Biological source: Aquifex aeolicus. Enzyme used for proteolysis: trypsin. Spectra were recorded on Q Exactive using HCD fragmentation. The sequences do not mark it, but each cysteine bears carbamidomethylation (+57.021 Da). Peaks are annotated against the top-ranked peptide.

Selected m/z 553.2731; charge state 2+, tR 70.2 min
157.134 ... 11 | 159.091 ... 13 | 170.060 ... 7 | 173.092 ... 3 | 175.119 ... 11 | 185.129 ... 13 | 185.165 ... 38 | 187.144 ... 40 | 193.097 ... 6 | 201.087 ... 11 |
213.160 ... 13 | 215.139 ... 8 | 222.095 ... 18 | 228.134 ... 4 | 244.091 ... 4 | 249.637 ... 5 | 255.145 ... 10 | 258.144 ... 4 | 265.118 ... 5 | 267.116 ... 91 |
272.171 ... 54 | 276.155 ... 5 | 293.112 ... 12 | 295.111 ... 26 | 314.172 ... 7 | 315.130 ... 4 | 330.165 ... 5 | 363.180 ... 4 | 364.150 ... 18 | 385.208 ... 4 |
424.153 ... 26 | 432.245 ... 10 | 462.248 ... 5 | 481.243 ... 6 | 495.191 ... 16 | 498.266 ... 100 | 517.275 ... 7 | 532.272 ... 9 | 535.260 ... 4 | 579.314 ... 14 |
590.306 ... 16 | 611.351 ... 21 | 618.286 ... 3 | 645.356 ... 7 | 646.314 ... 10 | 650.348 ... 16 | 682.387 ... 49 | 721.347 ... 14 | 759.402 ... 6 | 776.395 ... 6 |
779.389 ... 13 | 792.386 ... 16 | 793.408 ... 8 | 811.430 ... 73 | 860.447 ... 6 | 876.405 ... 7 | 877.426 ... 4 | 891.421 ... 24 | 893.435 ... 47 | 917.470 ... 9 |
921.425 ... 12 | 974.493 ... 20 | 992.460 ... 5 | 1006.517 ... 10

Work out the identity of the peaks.
internal AI-CO 157.134, internal EA-CO 173.092, y1 175.119, internal AI 185.129, internal EA 201.087, y4++ 249.637, y2-NH3 255.145, internal YE-CO 265.118, a2 267.116, y2 272.171, internal YE 293.112, b2 295.111, internal EAI 314.172, internal YEA 364.150, b3 424.153, y4-NH3 481.243, b4 495.191, y4 498.266, y5 611.351, y6 682.387, y7 811.430, y8 974.493

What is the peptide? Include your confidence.
MYEAIPEPR, firm
Apparently also in the isolation window: VLNEAFGVEK, 2+, precursor 553.30. Ions: b2 213.160, y2 276.155, y4 432.245, y5 579.314, y6 650.348, y7 779.389, y8 893.435, y9 1006.517